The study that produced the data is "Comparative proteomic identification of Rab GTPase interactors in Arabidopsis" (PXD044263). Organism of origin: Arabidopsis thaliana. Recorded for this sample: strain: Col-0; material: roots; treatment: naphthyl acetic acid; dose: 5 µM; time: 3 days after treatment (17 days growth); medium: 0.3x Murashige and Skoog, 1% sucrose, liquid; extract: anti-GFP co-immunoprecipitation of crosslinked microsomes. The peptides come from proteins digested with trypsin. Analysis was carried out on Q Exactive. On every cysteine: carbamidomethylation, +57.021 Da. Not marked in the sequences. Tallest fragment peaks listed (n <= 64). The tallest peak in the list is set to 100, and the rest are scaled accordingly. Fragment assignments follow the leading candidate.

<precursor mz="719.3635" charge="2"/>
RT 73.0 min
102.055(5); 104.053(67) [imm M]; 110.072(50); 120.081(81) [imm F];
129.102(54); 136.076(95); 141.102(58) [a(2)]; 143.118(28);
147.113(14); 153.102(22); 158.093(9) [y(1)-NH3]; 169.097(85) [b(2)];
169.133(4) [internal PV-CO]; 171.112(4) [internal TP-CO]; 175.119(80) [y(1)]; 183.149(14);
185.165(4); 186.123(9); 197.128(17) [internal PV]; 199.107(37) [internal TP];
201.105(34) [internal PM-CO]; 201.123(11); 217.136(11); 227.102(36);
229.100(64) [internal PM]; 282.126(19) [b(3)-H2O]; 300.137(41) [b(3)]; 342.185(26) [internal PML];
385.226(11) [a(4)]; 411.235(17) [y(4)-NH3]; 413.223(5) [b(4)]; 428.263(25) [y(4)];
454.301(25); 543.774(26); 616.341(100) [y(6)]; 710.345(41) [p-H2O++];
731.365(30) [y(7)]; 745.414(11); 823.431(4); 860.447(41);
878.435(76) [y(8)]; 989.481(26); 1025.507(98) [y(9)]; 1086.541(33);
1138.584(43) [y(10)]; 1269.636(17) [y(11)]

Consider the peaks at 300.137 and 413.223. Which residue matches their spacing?
The spacing of 113.086 matches leucine or isoleucine (L/I), whose residue mass is 113.084.

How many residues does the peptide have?
Number of residues: 13.

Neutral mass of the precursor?
The calculation (m/z − 1.00728) × 2 returns 1436.712 Da.

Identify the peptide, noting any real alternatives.
* APMLFFDSTPVGR [99%]

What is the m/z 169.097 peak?
That peak, m/z 169.097, is b(2): the first 2 residues (AP), charge 1+.

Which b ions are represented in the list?
b2, b3 and b4.

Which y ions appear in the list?
y1, y4, y6, y7, y8, y9, y10 and y11.

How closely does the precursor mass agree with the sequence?
Calculated m/z 719.3634 implies an error of +0.2 ppm.